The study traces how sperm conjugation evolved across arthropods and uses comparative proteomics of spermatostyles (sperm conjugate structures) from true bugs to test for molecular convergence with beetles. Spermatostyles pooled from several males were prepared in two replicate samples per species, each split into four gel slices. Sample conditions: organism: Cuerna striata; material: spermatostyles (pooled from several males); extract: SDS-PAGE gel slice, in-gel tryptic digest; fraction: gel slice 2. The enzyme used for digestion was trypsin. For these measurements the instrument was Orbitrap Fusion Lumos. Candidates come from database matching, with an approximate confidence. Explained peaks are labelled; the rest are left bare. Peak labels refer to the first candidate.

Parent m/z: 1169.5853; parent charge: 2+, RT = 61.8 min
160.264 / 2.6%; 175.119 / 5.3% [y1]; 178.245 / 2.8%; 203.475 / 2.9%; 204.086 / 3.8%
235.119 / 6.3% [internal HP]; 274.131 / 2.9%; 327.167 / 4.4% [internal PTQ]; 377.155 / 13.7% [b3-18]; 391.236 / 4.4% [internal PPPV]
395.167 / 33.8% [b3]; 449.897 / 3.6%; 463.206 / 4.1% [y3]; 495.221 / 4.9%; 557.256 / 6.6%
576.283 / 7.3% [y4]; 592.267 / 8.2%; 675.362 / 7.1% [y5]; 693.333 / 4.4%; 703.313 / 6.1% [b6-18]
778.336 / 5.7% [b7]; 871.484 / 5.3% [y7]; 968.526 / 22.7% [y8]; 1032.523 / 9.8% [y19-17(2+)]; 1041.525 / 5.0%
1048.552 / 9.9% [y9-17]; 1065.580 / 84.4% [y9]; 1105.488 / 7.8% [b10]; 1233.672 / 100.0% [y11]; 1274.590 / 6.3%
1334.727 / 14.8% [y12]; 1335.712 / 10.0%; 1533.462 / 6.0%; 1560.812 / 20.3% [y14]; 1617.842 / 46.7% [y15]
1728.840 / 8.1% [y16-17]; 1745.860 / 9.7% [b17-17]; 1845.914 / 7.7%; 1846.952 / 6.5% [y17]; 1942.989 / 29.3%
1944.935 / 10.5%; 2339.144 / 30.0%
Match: EQHPTQGPETPAPPPVVIC[+57.0215]QR, near certain, 99%
Elemental formula: C101H160N30O32S; Calculated mass: 2337.1536 Da; Intensity explained: 75%; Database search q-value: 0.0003; Protein: Uncharacterized protein (g.15511, A0A1B6GPT9); Position in protein: 151-171; Stretches of unproven order: E1-H3, T5-Q6, P8-E9, P11-A12, P15-V16, C19-Q20